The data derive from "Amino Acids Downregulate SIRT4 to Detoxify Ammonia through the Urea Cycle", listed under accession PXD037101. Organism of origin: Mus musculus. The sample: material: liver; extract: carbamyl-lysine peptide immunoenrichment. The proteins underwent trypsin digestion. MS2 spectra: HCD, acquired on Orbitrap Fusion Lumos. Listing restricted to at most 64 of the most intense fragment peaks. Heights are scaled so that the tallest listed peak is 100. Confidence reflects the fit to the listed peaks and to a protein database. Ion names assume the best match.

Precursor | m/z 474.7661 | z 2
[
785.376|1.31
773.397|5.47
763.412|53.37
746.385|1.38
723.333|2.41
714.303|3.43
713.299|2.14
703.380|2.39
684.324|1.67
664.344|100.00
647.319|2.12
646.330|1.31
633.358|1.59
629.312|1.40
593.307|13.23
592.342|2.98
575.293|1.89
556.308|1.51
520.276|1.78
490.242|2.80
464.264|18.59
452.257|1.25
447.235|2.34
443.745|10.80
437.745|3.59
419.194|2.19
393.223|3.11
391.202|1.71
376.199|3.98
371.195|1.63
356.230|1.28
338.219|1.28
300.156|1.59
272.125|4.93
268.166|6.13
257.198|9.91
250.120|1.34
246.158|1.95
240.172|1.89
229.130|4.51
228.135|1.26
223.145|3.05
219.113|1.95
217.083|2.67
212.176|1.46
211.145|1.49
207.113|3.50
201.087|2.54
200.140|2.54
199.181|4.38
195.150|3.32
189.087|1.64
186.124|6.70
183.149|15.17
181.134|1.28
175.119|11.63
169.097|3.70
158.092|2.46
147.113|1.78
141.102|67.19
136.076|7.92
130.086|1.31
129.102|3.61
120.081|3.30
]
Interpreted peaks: 175.119 = y1 +R | 246.158 = y2 +A | 393.223 = y3 +F | 464.264 = y4 +A | 593.307 = y5 +E | 664.344 = y6 +A | 763.412 = y7 +V | 356.230 = b3 +K[Carbamidomethyl]VA | 556.308 = b5 +EA | 703.380 = b6 +F | 158.092 = y1-NH3 | 229.130 = y2-NH3 | 376.199 = y3-NH3 | 447.235 = y4-NH3 | 575.293 = y5-H2O | 646.330 = y6-H2O | 647.319 = y6-NH3 | 746.385 = y7-NH3 | 268.166 = b2-NH3 | 338.219 = b3-H2O | 257.198 = a2 | 201.087 = int(AE) | 219.113 = int(AF) | 272.125 = int(AEA) | 300.156 = int(VAE) | 371.195 = int(VAEA) | 419.194 = int(AEAF) | 120.081 = Imm-F
Peptide matches: {"K[Carbamidomethyl]VAEAFAR": "70%", "[Carbamidomethyl]-KVAEAFAR": "20%"}
The fragments leave the site open.
From protein: Glycerol-3-phosphate dehydrogenase [NAD(+)], cytoplasmic (Gpd1, P13707)
Location: 272-279
Species: Mus musculus
Precursor neutral mass: 947.518 Da